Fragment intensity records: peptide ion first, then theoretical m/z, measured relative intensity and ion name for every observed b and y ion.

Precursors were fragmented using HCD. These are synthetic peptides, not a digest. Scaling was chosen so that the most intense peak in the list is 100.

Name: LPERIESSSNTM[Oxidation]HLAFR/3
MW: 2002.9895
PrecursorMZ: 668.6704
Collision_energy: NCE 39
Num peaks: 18
175.119 71 y1+
211.144 11 b2+
322.187 81 y2+
393.224 79 y3+
496.288 12 b4+
506.309 100 y4+
643.367 97 y5+
738.414 16 b6+
790.403 15 y6+
825.446 12 b7+
891.451 6 y7+
912.479 13 b8+
945.960 8 y16++
999.511 22 b9+
1005.493 6 y8+
1113.553 22 b10+
1214.601 9 b11+
1361.637 6 b12+

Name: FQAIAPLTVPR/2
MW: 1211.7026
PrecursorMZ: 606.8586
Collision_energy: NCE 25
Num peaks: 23
175.119 1 y1+
272.172 10 y2+
276.134 100 b2+
341.716 6 y6++
347.171 80 b3+
371.240 3 y3+
377.235 3 y7++
433.777 1 y8++
460.255 17 b4+
469.295 1 y9++
472.288 3 y4+
531.293 12 b5+
533.324 3 y10++
585.372 2 y5+
628.345 1 b6+
682.425 86 y6+
741.429 1 b7+
753.462 69 y7+
842.477 1 b8+
866.546 32 y8+
937.583 85 y9+
941.545 1 b9+
1065.641 1 y10+

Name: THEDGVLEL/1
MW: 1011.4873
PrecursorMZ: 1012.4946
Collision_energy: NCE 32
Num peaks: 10
239.114 63 b2+
368.156 41 b3+
374.229 3 y3+
483.183 27 b4+
540.205 38 b5+
639.273 100 b6+
752.357 45 b7+
774.388 4 y7+
881.400 40 b8+
911.447 7 y8+

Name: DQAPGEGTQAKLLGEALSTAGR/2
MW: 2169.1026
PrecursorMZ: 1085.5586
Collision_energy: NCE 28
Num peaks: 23
175.119 3 y1+
244.093 13 b2+
303.178 3 y3+
315.130 12 b3+
404.225 4 y4+
491.257 10 y5+
598.247 3 b6+
604.341 6 y6+
675.378 10 y7+
786.939 9 y16++
804.421 3 y8+
861.442 22 y9+
928.497 100 y19++
964.016 27 y20++
974.527 17 y10+
1028.045 21 y21++
1087.611 16 y11+
1196.591 5 b12+
1215.706 10 y12+
1286.743 8 y13+
1309.675 8 b13+
1414.801 5 y14+
1572.870 9 y16+